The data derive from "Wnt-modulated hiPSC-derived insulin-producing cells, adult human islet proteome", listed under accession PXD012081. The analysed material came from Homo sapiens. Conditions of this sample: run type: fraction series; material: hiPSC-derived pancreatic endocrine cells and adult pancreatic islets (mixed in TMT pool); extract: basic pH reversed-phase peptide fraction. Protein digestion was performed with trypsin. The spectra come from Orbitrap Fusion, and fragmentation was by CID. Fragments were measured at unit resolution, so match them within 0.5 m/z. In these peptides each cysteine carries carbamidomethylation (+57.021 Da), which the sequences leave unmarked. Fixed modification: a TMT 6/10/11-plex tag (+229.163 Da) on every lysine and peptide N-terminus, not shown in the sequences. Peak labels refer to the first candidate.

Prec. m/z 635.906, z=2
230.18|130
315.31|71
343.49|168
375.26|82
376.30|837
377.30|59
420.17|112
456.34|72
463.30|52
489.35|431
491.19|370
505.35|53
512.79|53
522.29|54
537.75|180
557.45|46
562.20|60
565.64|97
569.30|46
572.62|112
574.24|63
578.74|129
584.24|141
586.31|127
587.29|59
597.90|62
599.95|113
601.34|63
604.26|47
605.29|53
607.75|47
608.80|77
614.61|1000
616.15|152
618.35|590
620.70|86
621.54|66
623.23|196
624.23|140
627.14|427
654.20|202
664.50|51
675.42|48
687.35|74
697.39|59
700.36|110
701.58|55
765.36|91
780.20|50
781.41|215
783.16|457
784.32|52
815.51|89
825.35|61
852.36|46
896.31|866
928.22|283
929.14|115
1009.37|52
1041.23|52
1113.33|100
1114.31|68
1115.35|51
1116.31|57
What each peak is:
ion	m/z
y(3) +LSR	375.26
y(5) +QA	574.24
y(6) +L	687.35
y(7) +Q	815.51
y(8) +L	928.22
b(3) +LLQ	584.24
b(4) +L	697.39
b(5) +Q	825.35
b(6) +A	896.31
b(7) +L	1009.37
prec-18(2+)	627.14
y(8)+i	929.14
Peptide candidates:
#1 LLQLQALSR	0.99
Modified residues: only the fixed ones
Elemental formula: C54[13C]4H104N15[15N]O15
Monoisotopic mass: 1269.7972 Da
Protein: Protein Wnt-10b (WNT10B, O00744)
Location: 161-169
Species: Homo sapiens
Precursor neutral mass: 1269.797 Da
Residues the ladder does not order: S8-R9